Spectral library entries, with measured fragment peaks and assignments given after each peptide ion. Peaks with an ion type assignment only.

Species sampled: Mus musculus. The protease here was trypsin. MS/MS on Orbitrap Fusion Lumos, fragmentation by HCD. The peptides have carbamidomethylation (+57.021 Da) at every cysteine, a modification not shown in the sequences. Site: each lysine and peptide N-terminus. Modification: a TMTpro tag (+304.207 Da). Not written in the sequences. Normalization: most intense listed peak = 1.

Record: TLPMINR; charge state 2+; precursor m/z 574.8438
175.119,0.81 "y1"
272.136,0.33 "y2-NH3"
289.162,0.13 "y2"
305.215,0.23 "cleaved tag"
342.184,0.16 "int LPM"
385.220,0.15 "y3-NH3"
406.262,0.39 "b1"
519.346,0.95 "b2"
565.837,0.20 "parent-H2O²⁺"
566.331,0.19 "parent-NH3²⁺"
613.313,0.44 "y5-NH3"
630.340,0.61 "y5"
719.448,0.16 "a4"
743.426,0.22 "y6"
747.441,1.00 "b4"
860.524,0.21 "b5"
How sure: 99%